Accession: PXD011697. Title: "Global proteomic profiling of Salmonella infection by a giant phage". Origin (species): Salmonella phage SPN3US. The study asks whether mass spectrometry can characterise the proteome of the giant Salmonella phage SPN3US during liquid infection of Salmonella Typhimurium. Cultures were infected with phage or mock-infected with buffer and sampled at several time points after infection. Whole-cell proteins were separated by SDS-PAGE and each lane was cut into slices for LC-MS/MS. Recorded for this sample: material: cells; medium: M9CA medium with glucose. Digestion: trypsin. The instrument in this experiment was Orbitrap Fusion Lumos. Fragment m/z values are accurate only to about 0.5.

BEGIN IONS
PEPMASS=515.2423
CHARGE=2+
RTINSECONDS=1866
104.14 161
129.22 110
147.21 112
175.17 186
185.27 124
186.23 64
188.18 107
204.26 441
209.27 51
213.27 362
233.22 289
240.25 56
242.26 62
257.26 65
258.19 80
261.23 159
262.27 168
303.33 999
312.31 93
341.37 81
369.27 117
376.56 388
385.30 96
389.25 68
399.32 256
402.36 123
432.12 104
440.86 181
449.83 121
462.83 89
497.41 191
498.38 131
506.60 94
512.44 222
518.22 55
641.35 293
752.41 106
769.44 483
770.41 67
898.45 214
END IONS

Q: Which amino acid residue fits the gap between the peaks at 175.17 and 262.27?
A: Between the peaks lies a gap of 87.10, matching serine (S), for which the residue mass is 87.03.

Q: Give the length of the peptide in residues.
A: Residues: 8.

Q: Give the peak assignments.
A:
ion	m/z
y6	769.44
y5	641.35
a2	233.22
y3	399.32
y4	512.44
y7	898.45
y1	175.17
y2	262.27
b2	261.23
y7^2	449.83
y6-NH3	752.41
y6^2	385.30
precursor-H2O^2	506.60
b3	389.25
y6 iso1	770.41
b4	518.22

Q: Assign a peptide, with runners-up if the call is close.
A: MEQELHSR
ID confidence: 99%
Close rivals: nothing close

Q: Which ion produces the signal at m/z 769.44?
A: Identity of m/z 769.44: y6 - the last 6 residues (QELHSR), charge 1+.

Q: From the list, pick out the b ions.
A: b2, b3 and b4.